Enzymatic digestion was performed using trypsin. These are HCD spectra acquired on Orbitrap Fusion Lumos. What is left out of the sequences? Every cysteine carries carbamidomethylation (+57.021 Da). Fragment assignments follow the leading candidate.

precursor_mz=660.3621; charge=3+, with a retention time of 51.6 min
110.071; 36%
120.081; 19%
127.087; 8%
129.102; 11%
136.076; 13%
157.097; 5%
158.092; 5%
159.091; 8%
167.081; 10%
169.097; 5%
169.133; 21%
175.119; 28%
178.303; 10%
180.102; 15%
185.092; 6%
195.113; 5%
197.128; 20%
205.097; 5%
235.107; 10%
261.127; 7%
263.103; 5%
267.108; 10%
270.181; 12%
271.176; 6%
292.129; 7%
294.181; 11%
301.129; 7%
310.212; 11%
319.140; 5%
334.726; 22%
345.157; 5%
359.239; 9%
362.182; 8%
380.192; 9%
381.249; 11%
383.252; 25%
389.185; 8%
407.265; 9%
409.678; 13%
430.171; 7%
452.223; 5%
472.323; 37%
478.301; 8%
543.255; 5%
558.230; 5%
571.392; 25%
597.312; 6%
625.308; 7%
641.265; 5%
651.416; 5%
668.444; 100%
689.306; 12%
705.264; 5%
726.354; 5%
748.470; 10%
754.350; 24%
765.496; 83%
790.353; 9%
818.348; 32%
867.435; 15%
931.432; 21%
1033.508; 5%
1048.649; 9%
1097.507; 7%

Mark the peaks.
175.119 → y1
359.239 → y3
472.323 → y4
571.392 → y5
668.444 → y6
334.726 → y6++
765.496 → y7
383.252 → y7++
1048.649 → y10
261.127 → b2
389.185 → b3
689.306 → b5
345.157 → b5++
818.348 → b6
409.678 → b6++
931.432 → b7
158.092 → y1-NH3
271.176 → y2-NH3
651.416 → y6-NH3
748.470 → y7-NH3
197.128 → b2-CH4SO
625.308 → b5-CH4SO
754.350 → b6-CH4SO
867.435 → b7-CH4SO
1097.507 → b9-H2O
790.353 → a6
157.097 → internal PS-CO
167.081 → internal PS-H2O
185.092 → internal PS
195.113 → internal PP
267.108 → internal HE
292.129 → internal QY
294.181 → internal VPP
301.129 → internal YH
310.212 → internal PVL
362.182 → internal HEL-H2O
380.192 → internal HEL
381.249 → internal PVLA
407.265 → internal PPVL
430.171 → internal YHE
478.301 → internal PPVLA
543.255 → internal YHEL
558.230 → internal QYHE
110.071 → immonium H
136.076 → immonium Y

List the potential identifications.
IM[+15.9949]QYHELPSVPPVLALR
Confidence: confident